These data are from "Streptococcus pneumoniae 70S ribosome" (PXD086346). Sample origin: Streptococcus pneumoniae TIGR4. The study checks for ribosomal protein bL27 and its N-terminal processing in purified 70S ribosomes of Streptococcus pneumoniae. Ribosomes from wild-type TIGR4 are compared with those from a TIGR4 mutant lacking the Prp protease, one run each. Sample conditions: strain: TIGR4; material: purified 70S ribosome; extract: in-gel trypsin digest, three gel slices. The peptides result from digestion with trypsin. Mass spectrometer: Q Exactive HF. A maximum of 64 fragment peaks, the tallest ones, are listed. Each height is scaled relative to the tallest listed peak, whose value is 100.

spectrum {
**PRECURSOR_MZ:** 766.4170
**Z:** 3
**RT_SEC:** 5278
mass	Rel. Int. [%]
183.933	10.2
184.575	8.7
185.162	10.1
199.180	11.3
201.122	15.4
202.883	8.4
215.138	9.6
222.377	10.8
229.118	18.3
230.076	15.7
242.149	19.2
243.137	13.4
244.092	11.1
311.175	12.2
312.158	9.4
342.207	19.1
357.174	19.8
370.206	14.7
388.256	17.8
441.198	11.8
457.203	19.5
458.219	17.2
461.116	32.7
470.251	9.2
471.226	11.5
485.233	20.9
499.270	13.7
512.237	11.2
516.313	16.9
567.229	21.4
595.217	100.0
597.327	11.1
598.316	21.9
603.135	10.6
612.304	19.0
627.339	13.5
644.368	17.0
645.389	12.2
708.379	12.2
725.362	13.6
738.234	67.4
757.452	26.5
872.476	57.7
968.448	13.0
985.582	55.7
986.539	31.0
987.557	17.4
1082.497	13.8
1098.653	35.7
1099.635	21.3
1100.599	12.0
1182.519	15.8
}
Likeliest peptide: QSLEATLGADNVIIDIQQLQK (probable)
Calculated monoisotopic mass: 2296.2274 Da
Explained intensity: 41%
Bonds covered: 8 of 20
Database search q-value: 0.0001
Source protein: Oligopeptide-binding protein AliA (aliA, P35592)
Location: 457-477
Order not fixed by the main ion series: Q1-E4, A5-V12, L19-K21
Ion assignments: int LGA at 242.149; int GAD at 244.092; b3-H2O at 311.175; b3-NH3 at 312.158; int DIQ at 357.174; int IQQ at 370.206; y3 at 388.256; b4-NH3 at 441.198; b4 at 458.219; int DIQQ at 485.233; b5-NH3 at 512.237; y4 at 516.313; b6-H2O at 612.304; y5-NH3 at 627.339; y5 at 644.368; y6 at 757.452; y7 at 872.476; y8 at 985.582; b11-H2O at 1082.497; y9 at 1098.653